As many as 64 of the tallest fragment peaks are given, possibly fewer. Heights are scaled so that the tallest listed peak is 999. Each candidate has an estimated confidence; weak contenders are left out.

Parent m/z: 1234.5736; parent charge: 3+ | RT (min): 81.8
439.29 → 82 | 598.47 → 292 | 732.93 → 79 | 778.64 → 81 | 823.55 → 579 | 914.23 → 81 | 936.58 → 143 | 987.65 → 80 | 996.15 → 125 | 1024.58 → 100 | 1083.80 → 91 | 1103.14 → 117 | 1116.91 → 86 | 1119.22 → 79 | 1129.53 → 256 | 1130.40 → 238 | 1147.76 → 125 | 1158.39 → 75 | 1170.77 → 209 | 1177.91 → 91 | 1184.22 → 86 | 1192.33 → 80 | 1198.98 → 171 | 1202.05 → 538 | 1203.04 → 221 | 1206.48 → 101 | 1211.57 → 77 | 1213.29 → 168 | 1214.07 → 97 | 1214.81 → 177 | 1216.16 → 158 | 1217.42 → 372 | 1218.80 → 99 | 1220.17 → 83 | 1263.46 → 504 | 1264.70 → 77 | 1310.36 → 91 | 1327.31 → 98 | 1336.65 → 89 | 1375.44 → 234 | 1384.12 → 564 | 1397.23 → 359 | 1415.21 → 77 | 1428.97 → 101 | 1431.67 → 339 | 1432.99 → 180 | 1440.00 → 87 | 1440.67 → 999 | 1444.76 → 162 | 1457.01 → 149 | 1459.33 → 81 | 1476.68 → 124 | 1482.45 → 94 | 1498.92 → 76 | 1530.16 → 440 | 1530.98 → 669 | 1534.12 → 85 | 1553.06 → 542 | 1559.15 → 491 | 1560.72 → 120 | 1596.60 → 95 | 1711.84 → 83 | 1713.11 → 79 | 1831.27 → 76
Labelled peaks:
ion	m/z
y5	598.47
y7	823.55
y8	936.58
y9	1083.80
y10	1170.77
y18^2+	996.15
y19^2+	1024.58
y21^2+	1129.53
y22^2+	1158.39
y23^2+	1214.81
y24^2+	1263.46
y30^2+	1530.16
y31^2+	1559.15
b17	1444.76
b20	1711.84
b29^2+	1310.36
b33^2+	1553.06
b27-18^2+	1184.22
Best hit: TGDSGPAGPP[Oxidation]GPP[Oxidation]GPP[Oxidation]GPP[Oxidation]GPPSGGYDFSFLPQPPQEK, very weak
Precursor neutral mass: 3700.699 Da

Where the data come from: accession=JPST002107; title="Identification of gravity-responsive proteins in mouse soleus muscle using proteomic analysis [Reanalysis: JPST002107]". Sample species: Mus musculus. Sample conditions: strain: C57BL/6J; material: soleus muscle; treatment: hindlimb unloading. The protein sample was treated with trypsin for digestion. Instrument = LTQ Orbitrap Elite. Fragment tolerance: 0.5 m/z.